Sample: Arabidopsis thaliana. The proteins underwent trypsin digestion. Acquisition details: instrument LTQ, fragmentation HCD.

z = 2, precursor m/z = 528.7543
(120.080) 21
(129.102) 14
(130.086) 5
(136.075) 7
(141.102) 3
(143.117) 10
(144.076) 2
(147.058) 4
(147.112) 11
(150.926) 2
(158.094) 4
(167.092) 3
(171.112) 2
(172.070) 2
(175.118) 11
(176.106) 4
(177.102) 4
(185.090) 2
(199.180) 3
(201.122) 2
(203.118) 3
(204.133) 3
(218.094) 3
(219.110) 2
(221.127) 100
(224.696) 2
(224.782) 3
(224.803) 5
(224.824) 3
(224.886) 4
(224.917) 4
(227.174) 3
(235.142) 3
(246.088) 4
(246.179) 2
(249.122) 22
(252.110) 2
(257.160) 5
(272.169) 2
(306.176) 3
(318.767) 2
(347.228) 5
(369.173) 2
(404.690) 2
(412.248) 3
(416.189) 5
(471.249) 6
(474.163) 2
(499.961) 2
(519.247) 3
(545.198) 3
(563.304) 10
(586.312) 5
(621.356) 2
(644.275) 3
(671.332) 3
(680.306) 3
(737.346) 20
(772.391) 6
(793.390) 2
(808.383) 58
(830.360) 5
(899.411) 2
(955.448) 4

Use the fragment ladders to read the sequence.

Precursor neutral mass is 1055.494 Da (m/z 528.7543, charge state 2+).

y ions: C-terminus first, starting mass water plus a proton (19.018):
y1 147.112: +128.094 = K
y2 246.179: +99.067 = V
y3 347.228: +101.049 = T
y5 563.304: +216.076 = a gap, perhaps D + T, or E + S
y(n) 737.346: +174.042 = an open gap
y(n) 808.383: +71.037 = A
y(n) 955.448: +147.065 = F
How far from the last y ion to MH+? 101.05 = T

The steps fix TFA(174.042 Da)(216.076 Da)TVK, where a mass stands for residues that they leave open.

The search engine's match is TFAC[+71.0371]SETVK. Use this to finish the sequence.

174.042 = C[+71.0371] (calculated 174.046)
216.076 = SE (calculated 216.075)
The whole peptide comes to 1055.496 Da, against 1055.494 measured.

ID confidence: 90%
Fragment assignments: 147.112 (y1), 246.179 (y2), 347.228 (y3), 563.304 (y5), 737.346 (y6), 369.173 (y6++), 808.383 (y7), 404.690 (y7++), 955.448 (y8), 249.122 (b2), 129.102 (y1-H2O), 130.086 (y1-NH3), 221.127 (a2), 201.122 (int(TV)), 218.094 (int(AC[+71.0371]-CO)), 219.110 (int(FA)), 246.088 (int(AC[+71.0371])), 120.080 (immonium F)